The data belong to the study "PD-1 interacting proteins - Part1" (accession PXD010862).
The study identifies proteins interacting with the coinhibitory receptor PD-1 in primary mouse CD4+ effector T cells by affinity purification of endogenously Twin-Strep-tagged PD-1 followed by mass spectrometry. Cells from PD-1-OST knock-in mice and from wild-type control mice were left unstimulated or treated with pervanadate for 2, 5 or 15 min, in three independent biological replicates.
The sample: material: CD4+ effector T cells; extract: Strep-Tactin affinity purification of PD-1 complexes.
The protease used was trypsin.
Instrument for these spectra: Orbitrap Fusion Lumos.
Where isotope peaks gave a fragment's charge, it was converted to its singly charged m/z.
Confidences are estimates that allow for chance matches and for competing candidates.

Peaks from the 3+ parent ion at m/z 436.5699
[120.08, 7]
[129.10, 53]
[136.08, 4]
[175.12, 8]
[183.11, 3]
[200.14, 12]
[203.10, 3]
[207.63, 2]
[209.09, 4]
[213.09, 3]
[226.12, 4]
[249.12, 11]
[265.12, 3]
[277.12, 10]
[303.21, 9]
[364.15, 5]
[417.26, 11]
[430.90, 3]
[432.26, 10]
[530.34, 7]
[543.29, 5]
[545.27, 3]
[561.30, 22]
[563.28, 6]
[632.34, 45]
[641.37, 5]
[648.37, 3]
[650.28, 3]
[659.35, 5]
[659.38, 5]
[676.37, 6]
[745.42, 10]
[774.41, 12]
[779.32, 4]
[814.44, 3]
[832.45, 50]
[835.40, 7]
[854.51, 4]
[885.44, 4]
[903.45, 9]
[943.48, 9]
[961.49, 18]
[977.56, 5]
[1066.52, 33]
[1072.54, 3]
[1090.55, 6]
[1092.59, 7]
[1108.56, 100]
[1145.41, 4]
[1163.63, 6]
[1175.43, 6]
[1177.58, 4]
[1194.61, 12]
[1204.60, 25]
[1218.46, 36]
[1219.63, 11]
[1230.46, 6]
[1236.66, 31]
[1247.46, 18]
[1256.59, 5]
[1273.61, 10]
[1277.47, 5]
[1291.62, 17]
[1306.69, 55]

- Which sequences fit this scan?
  AKFESLAEEKR [secure]

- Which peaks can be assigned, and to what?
  120.08 imm. F | 175.12 y(1) | 183.11 b(2)-NH3 | 200.14 b(2) | 207.63 y(3)-H2O^2 | 249.12 internal FE-CO | 277.12 internal FE | 303.21 y(2) | 364.15 internal FES | 430.90 precursor-NH3^3 | 432.26 y(3) | 543.29 y(4)-H2O | 545.27 b(5)-H2O | 561.30 y(4) | 563.28 b(5) | 632.34 y(5) | 648.37 a(6) | 659.35 b(6)-NH3 | 676.37 b(6) | 745.42 y(6) | 814.44 y(7)-H2O | 832.45 y(7) | 943.48 y(8)-H2O | 961.49 y(8) | 1090.55 y(9)-H2O | 1108.56 y(9) | 1219.63 y(10)-NH3 | 1236.66 y(10)